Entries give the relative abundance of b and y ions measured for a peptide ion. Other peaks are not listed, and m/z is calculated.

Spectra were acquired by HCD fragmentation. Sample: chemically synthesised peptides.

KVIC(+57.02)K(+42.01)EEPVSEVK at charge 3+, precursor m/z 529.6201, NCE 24
929.476 : 28 b7
916.462 : 4 y8
800.433 : 28 b6
787.420 : 13 y7
671.391 : 15 b5
658.377 : 100 y6
623.803 : 9 y10²⁺
563.302 : 1 b9²⁺
561.324 : 6 y5
543.787 : 1 y9²⁺
513.768 : 1 b8²⁺
501.285 : 11 b4
465.242 : 12 b7²⁺
462.256 : 13 y4
400.720 : 13 b6²⁺
341.255 : 21 b3
336.199 : 6 b5²⁺
329.692 : 50 y6²⁺
246.181 : 5 y2
228.171 : 3 b2
147.113 : 3 y1

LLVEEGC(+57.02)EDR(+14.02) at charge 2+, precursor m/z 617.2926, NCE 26
1120.494 : 12 y9
1007.410 : 100 y8
908.341 : 96 y7
779.299 : 54 y6
650.256 : 44 y5
593.235 : 10 y4
584.329 : 9 b5
560.751 : 11 y9²⁺
504.209 : 27 y8²⁺
455.286 : 5 b4
454.674 : 3 y7²⁺
326.244 : 18 b3
304.162 : 5 y2
227.175 : 82 b2
189.135 : 12 y1

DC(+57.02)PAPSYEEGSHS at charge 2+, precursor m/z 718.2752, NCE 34
1160.485 : 31 y11
1063.433 : 11 y10
992.396 : 100 y9
895.343 : 19 y8
808.311 : 19 y7
645.247 : 16 y6
580.746 : 6 y11²⁺
532.220 : 8 y10²⁺
516.205 : 17 y5
496.701 : 53 y9²⁺
444.155 : 11 b4
387.162 : 16 y4
373.118 : 14 b3
330.141 : 10 y3
276.065 : 80 b2
243.109 : 18 y2

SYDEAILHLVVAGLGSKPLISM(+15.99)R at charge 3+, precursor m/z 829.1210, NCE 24
1625.853 : 6 b16
1538.821 : 3 b15
1481.800 : 7 b14
1368.716 : 8 b13
1344.767 : 2 y13
1311.694 : 8 b12
1245.698 : 4 y12
1240.657 : 9 b11
1174.661 : 5 y11
1141.589 : 11 b10
1118.130 : 32 y21²⁺
1117.640 : 2 y10
1060.617 : 10 y20²⁺
1042.520 : 11 b9
1004.556 : 15 y9
996.095 : 24 y19²⁺
960.577 : 41 y18²⁺
947.534 : 5 y8
929.436 : 12 b8
904.035 : 97 y17²⁺
877.478 : 10 b17²⁺
860.502 : 6 y7
847.493 : 100 y16²⁺
813.430 : 4 b16²⁺
792.377 : 9 b7
778.963 : 34 y15²⁺
769.914 : 3 b15²⁺
741.404 : 3 b14²⁺
732.407 : 95 y6
722.421 : 27 y14²⁺
684.862 : 7 b13²⁺
679.293 : 26 b6
672.887 : 14 y13²⁺
656.351 : 4 b12²⁺
623.353 : 11 y12²⁺
620.832 : 4 b11²⁺
587.834 : 13 y11²⁺
571.298 : 4 b10²⁺
566.209 : 38 b5
559.324 : 7 y10²⁺
522.270 : 3 y4
502.781 : 12 y9²⁺
495.172 : 14 b4
474.271 : 6 y8²⁺
430.755 : 7 y7²⁺
409.186 : 6 y3
366.707 : 8 y6²⁺
366.130 : 21 b3
251.103 : 18 b2
175.119 : 4 y1

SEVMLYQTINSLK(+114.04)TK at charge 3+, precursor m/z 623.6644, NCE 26
1422.795 : 1 y11
1309.711 : 6 y10
1146.648 : 14 y9
1018.589 : 34 y8
952.444 : 8 b8
917.541 : 20 y7
891.477 : 2 y14²⁺
851.397 : 4 b7
826.956 : 62 y13²⁺
811.416 : 2 b13²⁺
804.457 : 86 y6
777.421 : 49 y12²⁺
723.338 : 7 b6
711.901 : 28 y11²⁺
690.414 : 23 y5
655.359 : 36 y10²⁺
603.382 : 11 y4
573.828 : 9 y9²⁺
560.275 : 17 b5
509.798 : 4 y8²⁺
490.298 : 19 y3
459.274 : 3 y7²⁺
447.191 : 12 b4
402.732 : 4 y6²⁺
316.150 : 38 b3
248.160 : 13 y2
217.082 : 100 b2
147.113 : 8 y1

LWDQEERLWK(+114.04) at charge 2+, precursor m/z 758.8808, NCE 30
1256.606 : 28 b9
1217.591 : 100 y8
1102.564 : 28 y7
1070.526 : 16 b8
974.505 : 27 y6
957.442 : 19 b7
845.463 : 19 y5
716.420 : 11 y4
702.339 : 25 y9²⁺
447.235 : 23 y2
415.198 : 13 b3
300.171 : 33 b2
261.156 : 67 y1

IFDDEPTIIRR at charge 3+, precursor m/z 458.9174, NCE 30
755.489 : 4 y6
658.436 : 1 y5
631.330 : 100 y10²⁺
557.796 : 73 y9²⁺
500.283 : 33 y8²⁺
444.304 : 1 y3
442.769 : 38 y7²⁺
378.248 : 26 y6²⁺
261.160 : 4 b2
175.119 : 7 y1

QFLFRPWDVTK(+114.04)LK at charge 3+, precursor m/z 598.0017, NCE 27
1100.610 : 5 y8
1003.557 : 2 y7
832.470 : 18 y12²⁺
823.446 : 2 b12²⁺
817.478 : 12 y6
758.935 : 100 y11²⁺
702.393 : 97 y10²⁺
628.859 : 49 y9²⁺
603.382 : 40 y4
550.809 : 9 y8²⁺
502.335 : 11 y3
409.243 : 1 y6²⁺
389.218 : 3 b3
351.729 : 4 y5²⁺
302.195 : 2 y4²⁺
276.134 : 9 b2
260.197 : 6 y2
147.113 : 5 y1